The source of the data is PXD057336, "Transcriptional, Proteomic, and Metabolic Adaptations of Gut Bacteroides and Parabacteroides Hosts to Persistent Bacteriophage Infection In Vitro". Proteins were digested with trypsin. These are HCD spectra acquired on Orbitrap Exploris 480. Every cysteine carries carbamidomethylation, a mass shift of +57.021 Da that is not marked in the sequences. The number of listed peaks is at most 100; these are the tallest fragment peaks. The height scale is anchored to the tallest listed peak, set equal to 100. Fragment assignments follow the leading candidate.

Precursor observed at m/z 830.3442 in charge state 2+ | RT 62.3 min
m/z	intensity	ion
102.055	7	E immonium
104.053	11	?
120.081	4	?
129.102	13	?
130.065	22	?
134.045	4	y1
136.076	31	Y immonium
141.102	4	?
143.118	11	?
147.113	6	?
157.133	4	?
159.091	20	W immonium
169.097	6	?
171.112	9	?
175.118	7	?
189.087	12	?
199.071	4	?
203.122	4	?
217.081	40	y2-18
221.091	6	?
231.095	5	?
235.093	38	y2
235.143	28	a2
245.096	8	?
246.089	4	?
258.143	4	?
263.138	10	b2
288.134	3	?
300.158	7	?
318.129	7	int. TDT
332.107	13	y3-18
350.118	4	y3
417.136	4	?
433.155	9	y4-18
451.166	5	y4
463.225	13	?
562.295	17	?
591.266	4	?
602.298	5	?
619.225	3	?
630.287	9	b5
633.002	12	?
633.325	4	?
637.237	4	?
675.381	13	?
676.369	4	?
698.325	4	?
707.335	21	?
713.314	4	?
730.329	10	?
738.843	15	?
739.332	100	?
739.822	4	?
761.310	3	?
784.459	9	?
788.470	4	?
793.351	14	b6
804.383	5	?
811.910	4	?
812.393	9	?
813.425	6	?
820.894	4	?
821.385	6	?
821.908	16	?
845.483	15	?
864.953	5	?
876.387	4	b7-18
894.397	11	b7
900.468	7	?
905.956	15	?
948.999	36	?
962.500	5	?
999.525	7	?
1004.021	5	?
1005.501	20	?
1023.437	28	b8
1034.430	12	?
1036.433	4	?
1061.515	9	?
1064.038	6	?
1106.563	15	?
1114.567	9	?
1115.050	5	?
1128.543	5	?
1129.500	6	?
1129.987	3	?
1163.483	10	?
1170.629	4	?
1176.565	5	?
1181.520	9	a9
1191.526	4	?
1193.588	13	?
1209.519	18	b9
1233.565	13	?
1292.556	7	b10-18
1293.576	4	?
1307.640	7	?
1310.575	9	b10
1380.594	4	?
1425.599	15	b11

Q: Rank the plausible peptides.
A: YVETHYTEWTDTD (99%)

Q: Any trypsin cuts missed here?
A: None were missed.

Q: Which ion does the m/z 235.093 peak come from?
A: At m/z 235.093 the ion is y2, which denotes the last 2 residues (TD), charge 1+.